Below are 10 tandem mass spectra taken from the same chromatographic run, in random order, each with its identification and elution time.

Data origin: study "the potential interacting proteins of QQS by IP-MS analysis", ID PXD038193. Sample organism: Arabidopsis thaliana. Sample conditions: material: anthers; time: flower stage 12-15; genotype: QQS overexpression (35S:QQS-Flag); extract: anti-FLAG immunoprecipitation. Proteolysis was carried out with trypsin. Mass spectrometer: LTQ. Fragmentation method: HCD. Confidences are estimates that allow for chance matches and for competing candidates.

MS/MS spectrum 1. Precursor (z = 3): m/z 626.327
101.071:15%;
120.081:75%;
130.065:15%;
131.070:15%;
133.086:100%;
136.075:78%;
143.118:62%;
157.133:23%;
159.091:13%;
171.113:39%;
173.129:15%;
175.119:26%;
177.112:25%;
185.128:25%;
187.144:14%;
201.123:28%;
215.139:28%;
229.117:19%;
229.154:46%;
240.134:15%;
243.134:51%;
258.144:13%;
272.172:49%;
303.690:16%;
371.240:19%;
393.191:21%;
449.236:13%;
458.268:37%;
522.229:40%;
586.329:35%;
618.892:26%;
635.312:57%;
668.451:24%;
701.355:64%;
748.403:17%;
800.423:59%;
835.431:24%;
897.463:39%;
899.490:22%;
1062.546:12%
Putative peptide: IASSVLDLDQSLLESMR
Conf.: very high
Explained peaks: 701.355: y12-H2O(2+) | 635.312: y5 | 522.229: y4 | 175.119: y1 | 185.128: b2 | 835.431: y7 | 157.133: a2 | 393.191: y3 | 748.403: y6 | 101.071: immonium Q
Likely interfering peptide: GLSLTEAAAYVVDQSVPR [z=3] - 171.113: b2 | 258.144: b3 | 272.172: y2 | 371.240: y3 | 458.268: y4 | 586.329: y5 | 800.423: y7 | 899.490: y8
Elution time: 53.4 minutes

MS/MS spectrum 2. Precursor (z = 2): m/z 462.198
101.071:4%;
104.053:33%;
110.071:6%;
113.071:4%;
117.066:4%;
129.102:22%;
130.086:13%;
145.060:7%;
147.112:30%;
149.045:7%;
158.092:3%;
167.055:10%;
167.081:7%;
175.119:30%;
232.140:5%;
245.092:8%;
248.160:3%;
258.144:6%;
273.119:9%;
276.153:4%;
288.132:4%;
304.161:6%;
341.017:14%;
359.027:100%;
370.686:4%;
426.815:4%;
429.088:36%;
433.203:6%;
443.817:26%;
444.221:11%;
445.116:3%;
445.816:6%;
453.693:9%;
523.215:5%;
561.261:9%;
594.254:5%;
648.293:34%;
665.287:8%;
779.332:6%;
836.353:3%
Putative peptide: SGMSQEER
Conf.: very high
Explained peaks: 648.293: y5 | 104.053: immonium M | 175.119: y1 | 561.261: y4 | 145.060: b2 | 779.332: y6 | 433.203: y3 | 304.161: y2 | 117.066: a2 | 101.071: immonium Q | 158.092: y1-NH3 | 836.353: y7
Elution time: 5.7 minutes

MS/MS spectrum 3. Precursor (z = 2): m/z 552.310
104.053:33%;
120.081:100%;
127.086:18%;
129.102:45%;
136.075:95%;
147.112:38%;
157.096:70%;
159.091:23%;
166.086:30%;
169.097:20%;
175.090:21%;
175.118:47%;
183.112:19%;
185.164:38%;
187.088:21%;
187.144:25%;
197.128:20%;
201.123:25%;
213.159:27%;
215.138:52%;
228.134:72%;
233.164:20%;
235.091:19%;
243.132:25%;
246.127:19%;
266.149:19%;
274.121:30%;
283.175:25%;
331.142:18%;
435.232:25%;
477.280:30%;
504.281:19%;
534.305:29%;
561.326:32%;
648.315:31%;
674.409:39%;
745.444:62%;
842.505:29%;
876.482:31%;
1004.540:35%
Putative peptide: VGAMAISDLVK
Conf.: very high
Explained peaks: 228.134: b3 | 157.096: b2 | 745.444: y7 | 129.102: a2 | 674.409: y6 | 147.112: y1 | 1004.540: y10 | 104.053: immonium M | 561.326: y5 | 876.482: y8 | 274.121: AMA internal | 331.142: GAMA internal
Elution time: 39.9 minutes

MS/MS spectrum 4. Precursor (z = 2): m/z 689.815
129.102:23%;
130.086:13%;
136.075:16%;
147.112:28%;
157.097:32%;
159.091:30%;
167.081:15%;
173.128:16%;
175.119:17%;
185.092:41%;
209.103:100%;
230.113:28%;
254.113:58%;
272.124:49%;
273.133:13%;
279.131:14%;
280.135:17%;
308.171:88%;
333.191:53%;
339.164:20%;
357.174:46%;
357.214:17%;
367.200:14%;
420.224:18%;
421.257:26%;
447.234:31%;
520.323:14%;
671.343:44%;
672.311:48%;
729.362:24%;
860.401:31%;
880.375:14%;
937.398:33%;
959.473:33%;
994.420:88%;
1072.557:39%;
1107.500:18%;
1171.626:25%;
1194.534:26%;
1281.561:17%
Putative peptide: PSSLGGGGSGSDSWK
Conf.: very high
Explained peaks: 994.420: y11 | 254.113: b3-H2O | 333.191: y2 | 272.124: b3 | 185.092: b2 | 937.398: y10 | 157.097: a2 | 159.091: immonium W | 147.112: y1 | 1194.534: y13 | 129.102: y1-H2O | 420.224: y3 | 1107.500: y12 | 1281.561: y14 | 167.081: b2-H2O | 880.375: y9 | 367.200: b4-H2O | 130.086: y1-NH3
Elution time: 15.5 minutes

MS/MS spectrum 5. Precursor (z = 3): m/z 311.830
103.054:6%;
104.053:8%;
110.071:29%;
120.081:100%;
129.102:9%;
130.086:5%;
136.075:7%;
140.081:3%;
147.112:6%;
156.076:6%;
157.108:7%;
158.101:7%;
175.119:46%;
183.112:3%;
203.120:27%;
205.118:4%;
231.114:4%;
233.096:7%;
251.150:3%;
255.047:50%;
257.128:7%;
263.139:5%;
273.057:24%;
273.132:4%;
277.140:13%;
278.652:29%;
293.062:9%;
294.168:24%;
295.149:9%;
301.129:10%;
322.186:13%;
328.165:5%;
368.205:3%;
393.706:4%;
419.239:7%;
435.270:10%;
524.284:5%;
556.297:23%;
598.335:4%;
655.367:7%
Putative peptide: FMVHRPF
Conf.: very high
Explained peaks: 120.081: immonium F | 278.652: y4(2+) | 110.071: immonium H | 556.297: y4 | 104.053: immonium M | 419.239: y3 | 655.367: y5 | 263.139: y2 | 393.706: y6(2+)
Elution time: 26.4 minutes

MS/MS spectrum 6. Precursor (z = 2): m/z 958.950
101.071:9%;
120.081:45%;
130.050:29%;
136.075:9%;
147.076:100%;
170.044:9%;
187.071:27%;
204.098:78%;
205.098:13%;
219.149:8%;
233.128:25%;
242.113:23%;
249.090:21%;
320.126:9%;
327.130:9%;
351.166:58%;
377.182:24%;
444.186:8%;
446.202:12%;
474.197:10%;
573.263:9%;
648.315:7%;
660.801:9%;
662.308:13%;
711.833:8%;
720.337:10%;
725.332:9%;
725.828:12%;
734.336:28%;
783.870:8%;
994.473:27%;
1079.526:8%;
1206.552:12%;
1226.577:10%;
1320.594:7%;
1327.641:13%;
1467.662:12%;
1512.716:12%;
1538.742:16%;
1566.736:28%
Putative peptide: SGPYGQTFRPDNFVFGQ
Conf.: very high
Explained peaks: 147.076: y1 | 204.098: y2 | 351.166: y3 | 120.081: immonium F | 130.050: y1-NH3 | 734.336: b13(2+) | 1566.736: b14 | 187.071: y2-NH3 | 994.473: b9 | 377.182: QTF internal | 242.113: b3 | 1538.742: a14 | 205.098: FG internal | 1327.641: y11 | 725.828: b13-NH3(2+) | 1512.716: y13 | 1206.552: b11 | 446.202: PYGQ internal | 1467.662: b13 | 720.337: PDNFVF internal | 474.197: PDNF internal | 136.075: immonium Y | 573.263: PDNFV internal | 660.801: b12(2+) | 327.130: PDN internal | 725.332: b13-H2O(2+) | 101.071: immonium Q | 1079.526: y9 | 783.870: b14(2+) | 444.186: b5-H2O | 1320.594: b12
Elution time: 47.7 minutes

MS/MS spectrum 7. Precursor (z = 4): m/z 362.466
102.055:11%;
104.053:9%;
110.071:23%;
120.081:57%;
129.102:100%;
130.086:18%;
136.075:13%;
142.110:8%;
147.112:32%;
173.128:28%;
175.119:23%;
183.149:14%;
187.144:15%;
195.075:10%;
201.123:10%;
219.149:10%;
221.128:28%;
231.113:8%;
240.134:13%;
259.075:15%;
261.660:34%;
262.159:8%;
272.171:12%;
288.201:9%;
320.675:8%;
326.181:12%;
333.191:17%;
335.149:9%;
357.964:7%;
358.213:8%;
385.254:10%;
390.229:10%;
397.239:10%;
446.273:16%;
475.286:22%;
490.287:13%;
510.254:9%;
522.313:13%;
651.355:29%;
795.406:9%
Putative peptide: EKPISLKPEHIR
Conf.: high
Alternatives: EKPISLKEPHIR (very low)
Explained peaks (first sequence): 651.355: y5 | 175.119: y1 | 110.071: immonium H | 490.287: y8(2+) | 240.134: b2-H2O | 326.181: y5(2+) | 102.055: a1 | 397.239: y10(3+) | 390.229: y6(2+) | 288.201: y2 | 358.213: precursor-NH3(4+) | 357.964: precursor-H2O(4+)
Elution time: 13.7 minutes

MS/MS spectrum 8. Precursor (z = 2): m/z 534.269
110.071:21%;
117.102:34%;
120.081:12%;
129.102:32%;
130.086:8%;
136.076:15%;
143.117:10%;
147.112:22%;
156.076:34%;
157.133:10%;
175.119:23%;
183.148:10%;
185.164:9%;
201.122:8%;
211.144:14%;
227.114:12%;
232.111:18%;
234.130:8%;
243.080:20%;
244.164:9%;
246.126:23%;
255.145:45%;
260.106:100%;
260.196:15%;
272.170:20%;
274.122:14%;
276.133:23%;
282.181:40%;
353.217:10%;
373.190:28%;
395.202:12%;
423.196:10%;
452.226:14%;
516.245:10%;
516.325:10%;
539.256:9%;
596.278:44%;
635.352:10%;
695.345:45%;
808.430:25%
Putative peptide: VC[Carbamidomethyl]IVGSGPAAH
Conf.: very high
Explained peaks: 260.106: b2 | 695.345: y8 | 596.278: y7 | 156.076: y1 | 373.190: b3 | 808.430: y9 | 246.126: C[Carbamidomethyl]I-CO internal | 110.071: immonium H | 232.111: a2 | 274.122: C[Carbamidomethyl]I internal | 452.226: y5 | 227.114: y2 | 395.202: y4 | 539.256: y6
Elution time: 16.5 minutes

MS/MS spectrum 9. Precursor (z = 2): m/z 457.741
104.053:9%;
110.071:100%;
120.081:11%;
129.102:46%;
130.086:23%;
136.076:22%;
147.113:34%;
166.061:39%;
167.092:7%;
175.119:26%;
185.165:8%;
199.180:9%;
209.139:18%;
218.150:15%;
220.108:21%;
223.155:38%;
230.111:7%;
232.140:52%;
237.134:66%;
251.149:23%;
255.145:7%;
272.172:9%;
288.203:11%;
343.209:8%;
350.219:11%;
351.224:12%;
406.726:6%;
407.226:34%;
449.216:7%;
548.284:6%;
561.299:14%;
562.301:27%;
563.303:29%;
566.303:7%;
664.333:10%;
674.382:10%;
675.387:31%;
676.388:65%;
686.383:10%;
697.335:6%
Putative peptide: HIDSLMAK
Conf.: very high
Explained peaks: 110.071: immonium H | 129.102: y1-H2O | 223.155: a2 | 147.113: y1 | 130.086: y1-NH3 | 251.149: b2 | 218.150: y2 | 664.333: y6 | 104.053: immonium M | 548.284: b5-H2O | 697.335: b6
Elution time: 11.5 minutes

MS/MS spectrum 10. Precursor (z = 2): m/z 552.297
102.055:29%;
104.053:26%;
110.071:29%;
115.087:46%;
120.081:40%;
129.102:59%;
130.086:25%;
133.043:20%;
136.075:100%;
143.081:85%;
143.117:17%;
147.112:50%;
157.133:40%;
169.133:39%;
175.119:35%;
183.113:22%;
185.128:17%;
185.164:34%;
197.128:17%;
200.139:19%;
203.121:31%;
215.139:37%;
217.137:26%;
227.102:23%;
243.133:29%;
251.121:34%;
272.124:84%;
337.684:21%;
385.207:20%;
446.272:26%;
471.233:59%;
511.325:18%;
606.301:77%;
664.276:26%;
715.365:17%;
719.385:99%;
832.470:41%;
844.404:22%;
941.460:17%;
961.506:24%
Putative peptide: AAEILC[Carbamidomethyl]TVAR
Conf.: very high
Explained peaks: 719.385: y6 | 143.081: b2 | 272.124: b3 | 606.301: y5 | 115.087: a2 | 832.470: y7 | 175.119: y1 | 102.055: immonium E | 446.272: y4 | 961.506: y8 | 133.043: immonium C(cam) | 385.207: b4
Elution time: 24.7 minutes